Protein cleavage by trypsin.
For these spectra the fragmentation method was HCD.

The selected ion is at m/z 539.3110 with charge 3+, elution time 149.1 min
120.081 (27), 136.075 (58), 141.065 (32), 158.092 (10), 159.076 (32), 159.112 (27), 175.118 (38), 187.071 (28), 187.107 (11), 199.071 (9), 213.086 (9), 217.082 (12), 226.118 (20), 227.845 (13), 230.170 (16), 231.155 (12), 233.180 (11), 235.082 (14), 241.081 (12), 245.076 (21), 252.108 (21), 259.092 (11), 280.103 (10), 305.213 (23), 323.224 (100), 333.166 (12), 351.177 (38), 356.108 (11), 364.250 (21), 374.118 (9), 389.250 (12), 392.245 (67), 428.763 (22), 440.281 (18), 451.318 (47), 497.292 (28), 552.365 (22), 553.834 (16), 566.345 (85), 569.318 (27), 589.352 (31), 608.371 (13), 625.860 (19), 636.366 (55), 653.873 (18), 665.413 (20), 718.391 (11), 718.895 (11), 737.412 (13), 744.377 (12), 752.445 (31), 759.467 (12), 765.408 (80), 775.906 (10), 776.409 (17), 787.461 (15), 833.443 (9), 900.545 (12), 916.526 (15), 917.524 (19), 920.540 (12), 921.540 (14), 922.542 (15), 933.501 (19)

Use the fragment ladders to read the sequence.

The precursor at m/z 539.3110, charge 3+, has a neutral mass of 1614.911 Da.

Start at 19.018 (water plus a proton) and follow the y series from the C-terminus:
y1 451.318: +432.300 = K(+304.21)
y2 566.345: +115.027 = D
y3 665.413: +99.068 = V
y4 752.445: +87.032 = S
Last y ion to whole peptide (MH+): 863.47 = an open gap

b ladder (N-terminus first), start = proton (1.007):
b1 392.245: +391.238 = S with the terminal +304.21
b3 636.366: +244.121 = a gap, perhaps F + P, or L/I + M
b4 765.408: +129.042 = E

b 765.408 plus y 752.445 differs from the neutral mass plus two protons by 99.07 = V

Result: [TMTpro]-S[gap 244.121]EVSVDK[TMTpro], incomplete where a mass is shown.

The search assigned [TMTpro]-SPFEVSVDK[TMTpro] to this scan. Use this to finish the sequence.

244.121: PF, 244.121 by calculation
Whole peptide: calculated 1614.911 Da, measured 1614.911.

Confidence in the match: 0.99
Peaks accounted for: 120.081 -> immonium F, 305.213 -> cleaved tag, 364.250 -> a1, 392.245 -> b1, 451.318 -> y1, 566.345 -> y2, 608.371 -> a3, 636.366 -> b3, 665.413 -> y3, 737.412 -> a4, 752.445 -> y4, 765.408 -> b4, 933.501 -> b6-H2O